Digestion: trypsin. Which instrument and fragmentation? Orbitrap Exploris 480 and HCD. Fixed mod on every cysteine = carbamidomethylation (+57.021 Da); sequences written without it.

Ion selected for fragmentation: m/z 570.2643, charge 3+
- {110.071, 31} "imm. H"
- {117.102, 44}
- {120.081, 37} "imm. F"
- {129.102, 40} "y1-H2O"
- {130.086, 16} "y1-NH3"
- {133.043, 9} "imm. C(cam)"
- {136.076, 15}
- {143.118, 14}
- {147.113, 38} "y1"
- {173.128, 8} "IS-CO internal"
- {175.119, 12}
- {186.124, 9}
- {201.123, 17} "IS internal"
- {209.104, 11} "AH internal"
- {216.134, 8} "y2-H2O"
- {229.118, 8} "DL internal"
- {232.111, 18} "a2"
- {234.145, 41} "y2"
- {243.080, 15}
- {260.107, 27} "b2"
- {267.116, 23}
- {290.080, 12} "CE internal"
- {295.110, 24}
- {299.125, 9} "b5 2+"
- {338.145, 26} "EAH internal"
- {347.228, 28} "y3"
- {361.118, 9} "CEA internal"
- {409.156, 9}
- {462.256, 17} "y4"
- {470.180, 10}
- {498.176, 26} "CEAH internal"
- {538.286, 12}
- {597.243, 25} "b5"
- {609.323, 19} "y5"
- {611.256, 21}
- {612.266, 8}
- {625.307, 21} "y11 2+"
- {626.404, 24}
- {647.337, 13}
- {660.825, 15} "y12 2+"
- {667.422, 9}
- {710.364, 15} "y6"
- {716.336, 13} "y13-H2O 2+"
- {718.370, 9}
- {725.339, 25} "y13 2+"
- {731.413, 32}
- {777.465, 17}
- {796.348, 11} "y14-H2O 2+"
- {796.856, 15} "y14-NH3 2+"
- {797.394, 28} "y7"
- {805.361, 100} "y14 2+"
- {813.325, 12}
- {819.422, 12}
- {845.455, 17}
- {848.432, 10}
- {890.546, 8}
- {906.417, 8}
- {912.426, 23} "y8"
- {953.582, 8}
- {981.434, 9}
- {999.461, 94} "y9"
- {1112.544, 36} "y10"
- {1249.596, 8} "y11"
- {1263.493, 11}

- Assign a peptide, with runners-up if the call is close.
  {"VCEAHISDSTFDLSK": "99%"}

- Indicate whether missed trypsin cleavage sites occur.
  None were missed.

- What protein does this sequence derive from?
  Transmembrane beta (1-->2) glucan biosynthesis protein (ndvB, Q1MAB2, Rhizobium johnstonii), residues 1229 to 1243 (shared; other genes: 16).